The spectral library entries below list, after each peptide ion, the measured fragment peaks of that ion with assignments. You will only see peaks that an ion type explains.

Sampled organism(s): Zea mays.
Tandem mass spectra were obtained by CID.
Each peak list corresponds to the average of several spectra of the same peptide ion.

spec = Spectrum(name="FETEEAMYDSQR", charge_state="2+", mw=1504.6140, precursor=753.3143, x=np.array([249.118, 277.113, 378.159, 390.203, 431.170, 489.189, 505.229, 507.201, 608.246, 615.248, 618.227, 636.242, 668.290, 689.268, 707.277, 744.297, 799.328, 838.317, 870.364, 999.406, 1128.445, 1229.494]), y=np.array([15, 25, 21, 17, 11, 17, 36, 18, 8, 21, 10, 21, 88, 14, 28, 34, 85, 10, 100, 58, 29, 41]), ion=["a2", "b2", "b3", "y3", "internal TEEA", "b4-H2O", "y4", "b4", "a5", "y10 2+", "b5-H2O", "b5", "y5", "b6-H2O", "b6", "parent-H2O 2+", "y6", "b7", "y7", "y8", "y9", "y10"])
Probability correct: 0.99

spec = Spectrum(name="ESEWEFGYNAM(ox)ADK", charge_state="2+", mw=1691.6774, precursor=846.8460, x=np.array([328.107, 333.177, 346.118, 480.200, 514.185, 532.194, 551.239, 643.229, 661.234, 665.281, 780.302, 808.299, 821.365, 828.349, 885.366, 968.431, 1032.430, 1161.473]), y=np.array([14, 9, 21, 20, 23, 25, 18, 27, 42, 30, 13, 16, 10, 22, 100, 20, 87, 52]), ion=["b3-H2O", "y3", "b3", "y4", "b4-H2O", "b4", "y5", "b5-H2O", "b5", "y6", "a6", "b6", "y8-CH4SO", "y7", "y8", "y9-CH4SO", "y9", "y10"])
Probability correct: 0.99